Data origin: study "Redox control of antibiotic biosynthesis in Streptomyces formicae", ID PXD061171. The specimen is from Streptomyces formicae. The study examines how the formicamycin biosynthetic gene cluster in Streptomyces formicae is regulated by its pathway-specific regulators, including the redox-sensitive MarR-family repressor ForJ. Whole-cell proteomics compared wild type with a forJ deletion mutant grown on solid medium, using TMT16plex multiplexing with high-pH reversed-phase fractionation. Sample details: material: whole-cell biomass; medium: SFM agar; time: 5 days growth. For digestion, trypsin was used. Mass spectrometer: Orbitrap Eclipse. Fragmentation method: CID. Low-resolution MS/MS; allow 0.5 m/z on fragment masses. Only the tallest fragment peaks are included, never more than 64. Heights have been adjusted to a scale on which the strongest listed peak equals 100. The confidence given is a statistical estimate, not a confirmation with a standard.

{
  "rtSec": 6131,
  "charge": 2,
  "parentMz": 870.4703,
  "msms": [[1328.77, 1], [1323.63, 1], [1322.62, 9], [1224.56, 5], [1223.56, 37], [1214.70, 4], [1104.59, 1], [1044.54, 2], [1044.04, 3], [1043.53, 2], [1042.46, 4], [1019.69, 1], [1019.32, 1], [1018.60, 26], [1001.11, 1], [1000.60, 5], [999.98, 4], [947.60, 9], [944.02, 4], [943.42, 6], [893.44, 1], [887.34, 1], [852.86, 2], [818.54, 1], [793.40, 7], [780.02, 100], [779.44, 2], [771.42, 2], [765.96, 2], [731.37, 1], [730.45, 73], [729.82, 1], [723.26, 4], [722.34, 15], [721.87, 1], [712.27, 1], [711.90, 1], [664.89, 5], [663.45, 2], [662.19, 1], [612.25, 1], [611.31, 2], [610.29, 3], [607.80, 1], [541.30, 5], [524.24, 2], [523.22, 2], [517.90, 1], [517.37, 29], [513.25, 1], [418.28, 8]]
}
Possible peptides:
- [TMTpro]-LVPGFEAPVNMVY (confidence 99%)
Modifications: a TMTpro tag on the N-terminus; Elemental formula: C76[13C]7H127N15[15N]2O21S; Explained intensity: 39%; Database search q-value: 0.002; Organism: Streptomyces formicae; Measured neutral mass: 1738.926 Da
What each peak is:
1223.56	y11
517.37	b2
1018.60	b7
722.34	y6
947.60	b6
1322.62	y12
418.28	b1
793.40	y7
1000.60	b7-H2O
1224.56	y11 iso1
1214.70	b9
723.26	y6 iso1
1323.63	y12 iso1
1328.77	b10